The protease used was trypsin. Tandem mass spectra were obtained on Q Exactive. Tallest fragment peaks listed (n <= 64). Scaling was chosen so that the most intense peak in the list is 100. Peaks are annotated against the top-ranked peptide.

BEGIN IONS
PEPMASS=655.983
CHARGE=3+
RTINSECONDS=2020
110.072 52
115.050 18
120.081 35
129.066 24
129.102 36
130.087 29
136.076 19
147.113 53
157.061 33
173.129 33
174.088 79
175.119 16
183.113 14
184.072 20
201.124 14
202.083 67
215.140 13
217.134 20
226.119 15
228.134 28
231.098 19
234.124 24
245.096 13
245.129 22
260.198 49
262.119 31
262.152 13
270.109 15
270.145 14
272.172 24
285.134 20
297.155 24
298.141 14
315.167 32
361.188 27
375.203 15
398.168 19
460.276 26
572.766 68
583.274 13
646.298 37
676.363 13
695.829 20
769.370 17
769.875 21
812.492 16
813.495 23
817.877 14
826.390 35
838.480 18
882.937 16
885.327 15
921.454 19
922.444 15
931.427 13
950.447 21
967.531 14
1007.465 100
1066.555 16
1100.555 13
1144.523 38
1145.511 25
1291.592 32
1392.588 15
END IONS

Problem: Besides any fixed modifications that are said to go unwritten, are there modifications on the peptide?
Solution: No modification to report.

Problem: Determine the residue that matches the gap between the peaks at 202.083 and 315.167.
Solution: The residue mass of leucine or isoleucine (L/I) is 113.084, which matches the gap of 113.084.

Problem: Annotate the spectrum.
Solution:
* 110.072 = Imm-H
* 115.050 = internal GG
* 120.081 = Imm-F
* 129.102 = y1-H2O
* 130.087 = y1-NH3
* 147.113 = y1
* 173.129 = internal SL-CO
* 174.088 = a2
* 183.113 = internal SL-H2O
* 184.072 = b2-H2O
* 201.124 = internal SL
* 202.083 = b2
* 228.134 = internal LN
* 234.124 = internal NF-CO
* 260.198 = y2
* 262.119 = internal NF
* 285.134 = internal FH
* 297.155 = b3-H2O
* 298.141 = b3-NH3
* 315.167 = b3
* 361.188 = internal NFV
* 375.203 = internal LNF
* 460.276 = y4
* 572.766 = y12^2
* 646.298 = y13^2
* 695.829 = y14^2
* 769.370 = y15^2
* 769.875 = y15^2 iso1
* 817.877 = y16-NH3^2
* 826.390 = y16^2
* 882.937 = y17^2
* 950.447 = y10
* 1007.465 = y11
* 1144.523 = y12
* 1291.592 = y13

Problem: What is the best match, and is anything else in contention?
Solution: NSLNFVFHGGSGSSDAEIK
Chance of being right: 99%

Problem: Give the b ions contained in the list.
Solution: b2 and b3.

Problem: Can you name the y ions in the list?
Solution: y1, y2, y4, y10, y11, y12, y13, y14, y15, y16 and y17.

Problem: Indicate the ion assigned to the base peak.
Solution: m/z 1007.465 is labelled y11, which refers to the last 11 residues (GGSGSSDAEIK), charge 1+.